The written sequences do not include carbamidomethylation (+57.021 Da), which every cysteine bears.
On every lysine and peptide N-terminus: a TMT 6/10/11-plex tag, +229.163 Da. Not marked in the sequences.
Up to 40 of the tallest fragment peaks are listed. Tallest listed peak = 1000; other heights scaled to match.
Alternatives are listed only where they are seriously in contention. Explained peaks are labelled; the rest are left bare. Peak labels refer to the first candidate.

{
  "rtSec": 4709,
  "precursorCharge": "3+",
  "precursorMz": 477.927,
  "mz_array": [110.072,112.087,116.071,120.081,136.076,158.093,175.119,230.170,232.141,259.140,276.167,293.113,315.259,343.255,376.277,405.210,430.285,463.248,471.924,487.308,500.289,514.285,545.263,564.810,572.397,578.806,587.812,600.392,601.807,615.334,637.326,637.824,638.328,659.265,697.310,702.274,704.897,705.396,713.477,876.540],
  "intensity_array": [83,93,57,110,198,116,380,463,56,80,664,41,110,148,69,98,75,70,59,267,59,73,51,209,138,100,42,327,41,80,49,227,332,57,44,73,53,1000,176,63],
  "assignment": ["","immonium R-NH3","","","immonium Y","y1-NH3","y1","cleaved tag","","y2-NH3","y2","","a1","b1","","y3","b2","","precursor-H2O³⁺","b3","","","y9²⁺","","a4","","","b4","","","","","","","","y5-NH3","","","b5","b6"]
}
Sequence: ISGLIYEETR plus a sodium ion in place of a proton (+21.982 Da), site not determined [0.90]
Observed mass: 1430.759 Da

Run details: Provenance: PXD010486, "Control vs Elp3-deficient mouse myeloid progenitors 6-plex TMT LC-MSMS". Sample organism: Mus musculus. The study asks how loss of the tRNA-modifying Elongator subunit Elp3 changes the proteome of mouse bone marrow myeloid progenitors. Three pooled control (Elp3fl/fl) and three Elp3-deficient (Elp3fl/fl vav-iCre) samples were labelled with TMT 6-plex, combined and analysed together. Sample details: material: bone marrow myeloid progenitor cells (Lineage- Sca1- Kit+); genotypes mixed: control (Elp3 floxed) and Elp3-deficient (Elp3 floxed vav-iCre), 3 each. The proteins were cleaved with trypsin. Measurements were performed with Q Exactive as the instrument.